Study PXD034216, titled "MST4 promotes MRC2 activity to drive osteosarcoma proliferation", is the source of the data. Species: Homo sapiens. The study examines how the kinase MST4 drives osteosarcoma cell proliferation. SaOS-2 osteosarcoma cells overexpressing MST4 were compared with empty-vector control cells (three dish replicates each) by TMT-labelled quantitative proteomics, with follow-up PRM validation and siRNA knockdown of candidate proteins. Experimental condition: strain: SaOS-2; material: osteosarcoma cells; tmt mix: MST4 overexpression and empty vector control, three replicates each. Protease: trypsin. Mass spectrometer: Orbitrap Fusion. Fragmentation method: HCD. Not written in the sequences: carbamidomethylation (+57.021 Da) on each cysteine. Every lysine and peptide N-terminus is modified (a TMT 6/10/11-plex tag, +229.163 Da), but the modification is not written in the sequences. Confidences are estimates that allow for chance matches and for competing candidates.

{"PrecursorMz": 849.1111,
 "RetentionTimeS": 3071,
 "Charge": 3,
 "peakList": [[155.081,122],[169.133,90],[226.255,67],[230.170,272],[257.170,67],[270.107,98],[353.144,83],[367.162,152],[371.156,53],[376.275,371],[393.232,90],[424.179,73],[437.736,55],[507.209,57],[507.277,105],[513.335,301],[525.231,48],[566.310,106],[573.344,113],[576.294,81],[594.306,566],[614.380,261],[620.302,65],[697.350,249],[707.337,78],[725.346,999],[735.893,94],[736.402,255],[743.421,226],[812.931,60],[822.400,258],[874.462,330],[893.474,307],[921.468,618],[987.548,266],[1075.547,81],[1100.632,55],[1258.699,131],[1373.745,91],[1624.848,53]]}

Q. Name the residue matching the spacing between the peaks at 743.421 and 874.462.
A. Subtraction gives 131.041, which matches the residue mass of methionine (M) (131.040).

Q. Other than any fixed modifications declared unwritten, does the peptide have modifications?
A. Yes, this peptide carries deamidation on N10.

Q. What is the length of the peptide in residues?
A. The peptide is 19 residues long.

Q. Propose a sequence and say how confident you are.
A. YNSMPVPGPN(+0.98)GTILMETHK
Conf.: near certain, 98%

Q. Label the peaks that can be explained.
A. [(155.081, "int PG"), (230.170, "intact tag"), (257.170, "y2++"), (270.107, "int GPN(+0.98)"), (367.162, "int PGPN(+0.98)"), (371.156, "int PN(+0.98)GT"), (376.275, "y1"), (393.232, "b1"), (424.179, "int PGPN(+0.98)G"), (437.736, "y5++"), (507.277, "b2"), (513.335, "y2"), (525.231, "int PGPN(+0.98)GT"), (566.310, "a3"), (576.294, "b3-H2O"), (594.306, "b3"), (614.380, "y3"), (697.350, "a4"), (707.337, "b4-H2O"), (725.346, "b4"), (735.893, "y11++"), (743.421, "y4"), (812.931, "y13++"), (822.400, "b5"), (874.462, "y5"), (893.474, "a6"), (921.468, "b6"), (987.548, "y6"), (1075.547, "b8"), (1100.632, "y7"), (1258.699, "y9"), (1624.848, "y13")]

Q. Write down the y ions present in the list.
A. y1, y2, y3, y4, y5, y6, y7, y9, y11 and y13.

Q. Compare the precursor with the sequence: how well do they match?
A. Referenced to the computed m/z of 849.1113, the error is -0.3 ppm.